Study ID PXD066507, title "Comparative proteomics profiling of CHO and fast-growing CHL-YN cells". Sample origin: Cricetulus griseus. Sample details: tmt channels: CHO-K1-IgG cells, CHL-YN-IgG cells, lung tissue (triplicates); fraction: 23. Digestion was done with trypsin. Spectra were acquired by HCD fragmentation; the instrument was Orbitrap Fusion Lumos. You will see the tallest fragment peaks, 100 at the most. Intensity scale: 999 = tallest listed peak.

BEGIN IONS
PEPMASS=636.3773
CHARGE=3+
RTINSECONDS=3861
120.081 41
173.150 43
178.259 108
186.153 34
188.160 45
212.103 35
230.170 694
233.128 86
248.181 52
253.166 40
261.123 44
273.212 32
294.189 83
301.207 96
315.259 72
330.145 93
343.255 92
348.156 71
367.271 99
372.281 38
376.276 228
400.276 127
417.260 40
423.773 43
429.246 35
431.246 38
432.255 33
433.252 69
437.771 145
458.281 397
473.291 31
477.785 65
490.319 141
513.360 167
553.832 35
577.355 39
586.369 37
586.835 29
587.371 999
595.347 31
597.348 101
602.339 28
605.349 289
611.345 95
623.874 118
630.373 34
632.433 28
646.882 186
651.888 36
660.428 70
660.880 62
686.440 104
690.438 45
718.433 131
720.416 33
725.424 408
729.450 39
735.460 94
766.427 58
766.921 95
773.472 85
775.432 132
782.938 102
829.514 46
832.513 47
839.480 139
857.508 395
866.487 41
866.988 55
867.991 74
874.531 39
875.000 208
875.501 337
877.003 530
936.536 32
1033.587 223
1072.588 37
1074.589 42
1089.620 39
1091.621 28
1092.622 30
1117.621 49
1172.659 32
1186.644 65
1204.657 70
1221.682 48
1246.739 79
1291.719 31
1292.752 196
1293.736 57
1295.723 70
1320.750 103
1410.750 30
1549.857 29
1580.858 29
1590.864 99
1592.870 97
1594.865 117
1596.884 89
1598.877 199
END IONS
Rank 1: [TMT6plex]-LDFLRPYSVPNK[TMT6plex] 99%
Modified residues: a TMT 6/10/11-plex tag on the N-terminus and a TMT 6/10/11-plex tag on K12
Chemical formula: C84[13C]8H145N19[15N]2O22
Calculated mass: 1906.1082 Da
Intensity explained: 57%
Backbone bonds with an ion: 11 of 11
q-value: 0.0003
Protein's organism: Cricetulus griseus
Precursor neutral mass: 1906.110 Da
Order not shown by the fragments: none
Fragment annotation:
587.371,y3
230.170,tag ion
725.424,y10++
458.281,b2
857.508,b5-NH3
605.349,b3
376.276,y1
1033.587,y7
1292.752,a9
437.771,b5++
490.319,y2
718.433,b4
686.440,y4
1320.750,b9
782.938,y11++
611.345,b8++
766.921,b11++ 13C
330.145,PYS-H2O internal
343.255,b1
233.128,PY-CO internal
773.472,y5
294.189,y3++
315.259,a1
348.156,PYS internal
1204.657,b8-NH3
477.785,b6-NH3++
660.880,b9++
766.427,b11++
1117.621,b7-NH3
1221.682,b8
690.438,a4
261.123,PY internal
120.081,imm. F
417.260,FLR internal
577.355,a3
874.531,b5
651.888,y9++
212.103,PN internal
630.373,precursor-H2O+++
936.536,y6
1172.659,y8-NH3
473.291,y2-NH3
595.347,y8++
586.835,y8-NH3++
602.339,b8-H2O++